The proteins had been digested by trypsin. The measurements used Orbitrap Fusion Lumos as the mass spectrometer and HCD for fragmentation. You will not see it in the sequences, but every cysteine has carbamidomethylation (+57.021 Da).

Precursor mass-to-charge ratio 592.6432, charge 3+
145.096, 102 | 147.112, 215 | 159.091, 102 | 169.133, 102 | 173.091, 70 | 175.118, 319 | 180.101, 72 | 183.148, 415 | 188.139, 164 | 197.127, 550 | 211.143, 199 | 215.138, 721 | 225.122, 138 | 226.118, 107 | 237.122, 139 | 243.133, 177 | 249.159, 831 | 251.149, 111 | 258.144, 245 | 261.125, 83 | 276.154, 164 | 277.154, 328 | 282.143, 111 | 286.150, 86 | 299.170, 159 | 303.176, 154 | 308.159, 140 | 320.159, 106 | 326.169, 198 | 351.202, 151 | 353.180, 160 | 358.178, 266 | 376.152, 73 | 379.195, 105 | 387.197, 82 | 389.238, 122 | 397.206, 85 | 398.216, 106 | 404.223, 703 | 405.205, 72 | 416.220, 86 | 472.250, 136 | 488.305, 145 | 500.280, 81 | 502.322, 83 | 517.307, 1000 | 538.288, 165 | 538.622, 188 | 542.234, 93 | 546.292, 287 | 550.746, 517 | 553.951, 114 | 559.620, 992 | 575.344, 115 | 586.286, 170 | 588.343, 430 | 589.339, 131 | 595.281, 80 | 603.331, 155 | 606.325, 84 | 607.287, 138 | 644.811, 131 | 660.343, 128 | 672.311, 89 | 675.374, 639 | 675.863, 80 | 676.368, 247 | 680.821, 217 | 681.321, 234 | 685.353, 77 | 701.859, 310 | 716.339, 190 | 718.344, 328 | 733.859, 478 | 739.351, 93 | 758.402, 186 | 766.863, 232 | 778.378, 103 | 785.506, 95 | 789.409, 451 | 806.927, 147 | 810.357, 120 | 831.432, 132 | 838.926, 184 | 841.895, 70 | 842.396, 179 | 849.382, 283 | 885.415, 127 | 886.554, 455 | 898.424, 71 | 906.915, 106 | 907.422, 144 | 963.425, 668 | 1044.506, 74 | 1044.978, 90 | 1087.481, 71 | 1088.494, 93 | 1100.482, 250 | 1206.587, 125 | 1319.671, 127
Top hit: VPIM[+15.9949]IDSSKWDVIEK (99%)
Error: -5.5 ppm | Precursor neutral mass: 1774.908 Da
Peak annotations: y14^3 559.62; b2 197.13; y12^2 733.86; y6 789.41; y12-64^2 701.86; y9^2 546.29; y2-18 258.14; y1 147.11; y14^2 838.93; y2 276.15; y5 603.33; y14-64^2 806.93; y4 488.31; b11^2 644.81; y11^2 660.34; y11 1319.67; y10 1206.59; y3 389.24; Imm-W 159.09; a2 169.13; y10-17^2 595.28; b6 685.35